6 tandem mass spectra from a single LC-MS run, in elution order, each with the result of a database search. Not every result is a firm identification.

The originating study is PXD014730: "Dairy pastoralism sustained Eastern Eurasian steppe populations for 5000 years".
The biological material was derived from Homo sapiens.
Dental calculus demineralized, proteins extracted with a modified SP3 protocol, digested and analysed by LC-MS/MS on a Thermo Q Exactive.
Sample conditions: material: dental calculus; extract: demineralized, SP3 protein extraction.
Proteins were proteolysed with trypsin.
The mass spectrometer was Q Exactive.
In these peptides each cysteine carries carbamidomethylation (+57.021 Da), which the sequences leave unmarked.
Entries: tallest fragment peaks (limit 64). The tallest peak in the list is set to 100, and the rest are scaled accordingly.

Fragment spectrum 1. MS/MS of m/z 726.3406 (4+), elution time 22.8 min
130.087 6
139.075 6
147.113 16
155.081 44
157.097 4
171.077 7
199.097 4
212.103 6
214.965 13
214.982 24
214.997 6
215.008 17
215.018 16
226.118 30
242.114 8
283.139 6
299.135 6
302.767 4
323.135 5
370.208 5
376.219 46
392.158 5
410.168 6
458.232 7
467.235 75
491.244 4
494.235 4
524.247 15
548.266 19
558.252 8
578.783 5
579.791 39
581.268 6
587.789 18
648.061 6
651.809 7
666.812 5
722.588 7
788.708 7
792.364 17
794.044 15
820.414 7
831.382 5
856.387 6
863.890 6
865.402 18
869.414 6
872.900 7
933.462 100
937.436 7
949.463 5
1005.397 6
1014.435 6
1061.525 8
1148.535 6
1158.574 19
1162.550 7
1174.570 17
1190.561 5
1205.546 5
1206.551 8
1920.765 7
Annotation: [(147.113, "y1 +K"), (376.219, "y4 +TGA"), (491.244, "y5 +D"), (548.266, "y6 +G"), (820.414, "y9 +GSK"), (933.462, "y10 +P(+15.99)"), (467.235, "y10^2"), (1061.525, "y12 +GA"), (1174.570, "y13 +P(+15.99)"), (587.789, "y13^2"), (155.081, "b2 +GP"), (242.114, "b3 +S"), (299.135, "b4 +G"), (524.247, "b6 +PQ"), (581.268, "b7 +G"), (792.364, "b10 +PGG"), (130.087, "y1-NH3"), (458.232, "y10-H2O^2"), (578.783, "y13-H2O^2"), (865.402, "y19-NH3^2"), (856.387, "b20-NH3^2"), (171.077, "internal P(+15.99)G"), (212.103, "internal GPG"), (226.118, "internal PQ"), (283.139, "internal GPQ"), (494.235, "internal PQGPGG"), (558.252, "internal P(+15.99)GSKGD")]
Proposed peptide: GPSGPQGPGGPP(+15.99)GPKGNSGEP(+15.99)GAP(+15.99)GSKGDTGAK
Conf.: 0.15
Lower-ranked matches: GPSGPQGPGGPP(+15.99)GP(+15.99)KGNSGEPGAP(+15.99)GSKGDTGAK (0.05); GPSGPQGPGGP(+15.99)P(+15.99)GPKGNSGEPGAP(+15.99)GSKGDTGAK (0.05); GPSGPQGP(+15.99)GGPP(+15.99)GPKGNSGEPGAP(+15.99)GSKGDTGAK (0.05)

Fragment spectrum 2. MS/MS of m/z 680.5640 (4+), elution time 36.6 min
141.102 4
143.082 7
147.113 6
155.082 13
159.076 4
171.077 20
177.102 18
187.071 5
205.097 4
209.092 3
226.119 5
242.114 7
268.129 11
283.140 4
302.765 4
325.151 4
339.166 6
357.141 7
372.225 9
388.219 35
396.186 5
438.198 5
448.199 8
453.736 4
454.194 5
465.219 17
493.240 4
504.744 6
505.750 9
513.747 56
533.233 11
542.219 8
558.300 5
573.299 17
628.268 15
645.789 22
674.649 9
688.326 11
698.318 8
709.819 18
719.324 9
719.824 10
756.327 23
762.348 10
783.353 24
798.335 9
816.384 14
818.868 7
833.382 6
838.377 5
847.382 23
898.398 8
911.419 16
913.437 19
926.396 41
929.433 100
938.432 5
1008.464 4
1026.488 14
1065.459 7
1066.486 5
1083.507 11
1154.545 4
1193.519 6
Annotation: [(147.113, "y1 +K"), (388.219, "y4 +P(+15.99)GA"), (573.299, "y6 +GQ"), (688.326, "y7 +D"), (816.384, "y9 +GA"), (929.433, "y10 +P(+15.99)"), (465.219, "y10^2"), (1026.488, "y11 +P"), (513.747, "y11^2"), (1083.507, "y12 +G"), (1154.545, "y13 +A"), (242.114, "b3 +GAP(+15.99)"), (756.327, "b8"), (926.396, "b10 +P(+15.99)G"), (1193.519, "b13 +PP(+15.99)G"), (645.789, "b14^2 +P"), (709.819, "b16^2 +AG"), (783.353, "b17^2 +F"), (818.868, "b18^2 +A"), (847.382, "b19^2 +G"), (911.419, "y10-H2O"), (504.744, "y11-H2O^2"), (1066.486, "y12-NH3"), (838.377, "b19-H2O^2"), (1065.459, "b24-NH3^2"), (898.398, "a10"), (143.082, "internal P(+15.99)G-CO"), (155.082, "internal GP"), (159.076, "internal GE-CO"), (171.077, "internal P(+15.99)G"), (177.102, "internal GF-CO"), (187.071, "internal GE"), (205.097, "internal GF"), (226.119, "internal GPA"), (268.129, "internal P(+15.99)GP"), (283.140, "internal GPAG"), (325.151, "internal GPP(+15.99)G"), (339.166, "internal P(+15.99)GPA"), (357.141, "internal AP(+15.99)GD"), (396.186, "internal P(+15.99)GPAG"), (438.198, "internal P(+15.99)GPP(+15.99)G"), (454.194, "internal PP(+15.99)GAD"), (493.240, "internal PP(+15.99)GPAG"), (542.219, "internal P(+15.99)GADGQ"), (628.268, "internal P(+15.99)GDRGE")]
Proposed peptide: GAP(+15.99)GDRGEP(+15.99)GPP(+15.99)GPAGFAGPP(+15.99)GADGQP(+15.99)GAK
Conf.: 0.55

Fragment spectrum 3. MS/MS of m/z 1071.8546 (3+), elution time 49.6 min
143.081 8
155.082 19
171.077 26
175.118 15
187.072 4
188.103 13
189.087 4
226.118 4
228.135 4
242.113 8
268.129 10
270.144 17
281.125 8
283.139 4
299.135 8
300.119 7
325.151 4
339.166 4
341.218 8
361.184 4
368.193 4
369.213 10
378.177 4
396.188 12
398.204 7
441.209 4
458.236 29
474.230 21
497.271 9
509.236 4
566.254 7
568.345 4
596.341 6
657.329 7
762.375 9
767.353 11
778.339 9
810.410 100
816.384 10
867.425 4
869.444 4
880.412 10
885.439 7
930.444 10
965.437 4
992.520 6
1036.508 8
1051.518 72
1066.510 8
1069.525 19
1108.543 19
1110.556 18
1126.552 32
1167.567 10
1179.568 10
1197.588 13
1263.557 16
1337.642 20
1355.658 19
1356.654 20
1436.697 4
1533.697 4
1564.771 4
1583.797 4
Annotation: [(175.118, "y1 +R"), (361.184, "y3 +GE"), (474.230, "y4 +P(+15.99)"), (885.439, "y9"), (1069.525, "y11 +PS"), (1126.552, "y12 +G"), (1197.588, "y13 +A"), (1355.658, "y15 +GT"), (155.082, "b2 +GP"), (242.113, "b3 +S"), (299.135, "b4 +G"), (396.188, "b5 +P"), (509.236, "b6 +P(+15.99)"), (566.254, "b7 +G"), (778.339, "b9 +PD"), (1263.557, "b14"), (816.384, "b18^2"), (880.412, "b20^2 +GA"), (810.410, "y8-H2O"), (867.425, "y9-H2O"), (1051.518, "y11-H2O"), (1108.543, "y12-H2O"), (1179.568, "y13-H2O"), (1337.642, "y15-H2O"), (1436.697, "y16-H2O"), (1564.771, "y18-H2O"), (281.125, "b4-H2O"), (378.177, "b5-H2O"), (368.193, "a5"), (143.081, "internal P(+15.99)G-CO"), (171.077, "internal P(+15.99)G"), (187.072, "internal GE"), (226.118, "internal AGP"), (228.135, "internal VGA"), (268.129, "internal GPP(+15.99)"), (270.144, "internal P(+15.99)GV"), (300.119, "internal GEP(+15.99)"), (325.151, "internal GPP(+15.99)G"), (339.166, "internal PSGP"), (369.213, "internal P(+15.99)GVV"), (497.271, "internal P(+15.99)GVVGA"), (1356.654, "y15+i")]
Proposed peptide: GPSGPP(+15.99)GPDGNKGEP(+15.99)GVVGAVGTAGPSGPSGLP(+15.99)GER
Conf.: 0.35
Lower-ranked matches: GPSGPP(+15.99)GPDGNKGEP(+15.99)GVVGAVGTAGPSGP(+15.99)SGLPGER (0.20); GPSGPP(+15.99)GPDGNKGEP(+15.99)GVVGAVGTAGP(+15.99)SGPSGLPGER (0.15)

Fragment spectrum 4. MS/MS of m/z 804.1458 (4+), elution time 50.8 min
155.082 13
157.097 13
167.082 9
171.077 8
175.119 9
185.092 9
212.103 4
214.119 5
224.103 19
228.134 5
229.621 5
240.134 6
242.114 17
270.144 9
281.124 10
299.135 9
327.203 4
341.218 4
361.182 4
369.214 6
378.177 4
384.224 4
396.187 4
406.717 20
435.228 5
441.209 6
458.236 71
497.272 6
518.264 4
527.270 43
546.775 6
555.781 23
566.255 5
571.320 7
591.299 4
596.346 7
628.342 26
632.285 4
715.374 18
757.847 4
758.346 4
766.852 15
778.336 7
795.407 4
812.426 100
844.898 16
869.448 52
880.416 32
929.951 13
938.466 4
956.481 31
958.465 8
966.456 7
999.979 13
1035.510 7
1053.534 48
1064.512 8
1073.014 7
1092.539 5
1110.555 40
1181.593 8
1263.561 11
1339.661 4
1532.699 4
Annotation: no assignments
Proposed peptide: no confident match

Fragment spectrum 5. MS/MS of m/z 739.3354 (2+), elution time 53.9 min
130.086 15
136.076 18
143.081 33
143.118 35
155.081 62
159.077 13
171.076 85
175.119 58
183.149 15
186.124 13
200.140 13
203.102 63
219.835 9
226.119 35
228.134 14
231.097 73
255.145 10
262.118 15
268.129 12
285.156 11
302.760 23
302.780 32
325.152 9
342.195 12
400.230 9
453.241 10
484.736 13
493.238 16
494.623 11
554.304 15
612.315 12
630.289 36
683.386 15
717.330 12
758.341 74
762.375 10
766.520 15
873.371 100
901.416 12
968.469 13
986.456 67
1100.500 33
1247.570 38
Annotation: [(175.119, "y1 +R"), (630.289, "y4 +YYQ(+0.98)"), (758.341, "y5 +Q"), (873.371, "y6 +N(+0.98)"), (986.456, "y7 +L"), (1100.500, "y8 +N"), (1247.570, "y9 +F"), (231.097, "b2 +TE"), (203.102, "a2"), (200.140, "internal NL-CO"), (228.134, "internal NL"), (262.118, "internal FN"), (136.076, "imm Y")]
Proposed peptide: TEFNLN(+0.98)QYYQ(+0.98)R
Conf.: 0.90

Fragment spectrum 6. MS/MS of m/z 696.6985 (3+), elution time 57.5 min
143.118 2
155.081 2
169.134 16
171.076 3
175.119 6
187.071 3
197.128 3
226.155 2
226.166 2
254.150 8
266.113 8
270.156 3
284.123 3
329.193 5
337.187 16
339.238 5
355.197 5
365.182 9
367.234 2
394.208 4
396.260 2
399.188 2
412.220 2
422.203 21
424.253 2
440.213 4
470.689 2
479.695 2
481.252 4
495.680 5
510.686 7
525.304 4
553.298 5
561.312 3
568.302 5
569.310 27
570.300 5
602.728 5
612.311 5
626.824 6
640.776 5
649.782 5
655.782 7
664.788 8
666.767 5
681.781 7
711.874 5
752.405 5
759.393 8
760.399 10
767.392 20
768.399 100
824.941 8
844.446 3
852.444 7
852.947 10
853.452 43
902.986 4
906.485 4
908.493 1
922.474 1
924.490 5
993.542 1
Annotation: [(175.119, "y1 +R"), (924.490, "y10"), (569.310, "y12^2 +GR"), (626.824, "y13^2 +D"), (711.874, "y15^2 +GI"), (768.399, "y16^2 +P(+15.99)"), (824.941, "y17^2 +L"), (853.452, "y18^2 +G"), (902.986, "y19^2 +V"), (187.071, "b2 +EG"), (284.123, "b3 +P"), (440.213, "b5 +VG"), (553.298, "b6 +L"), (759.393, "y16-H2O^2"), (844.446, "y18-H2O^2"), (266.113, "b3-H2O"), (365.182, "b4-H2O"), (422.203, "b5-H2O"), (412.220, "a5"), (525.304, "a6"), (155.081, "internal GP"), (169.134, "internal PV-CO"), (171.076, "internal P(+15.99)G"), (197.128, "internal PV"), (254.150, "internal GPV"), (270.156, "internal RP(+15.99)"), (355.197, "internal IGP(+15.99)A"), (367.234, "internal PVGL"), (399.188, "internal P(+15.99)GID"), (612.311, "internal P(+15.99)GIDGR")]
Proposed peptide: EGPVGLP(+15.99)GIDGRP(+15.99)GPIGP(+15.99)AGAR
Conf.: 0.35
Lower-ranked matches: EGPVGLP(+15.99)GIDGRP(+15.99)GP(+15.99)IGPAGAR (0.35); EGPVGLP(+15.99)GIDGRPGP(+15.99)IGP(+15.99)AGAR (0.05)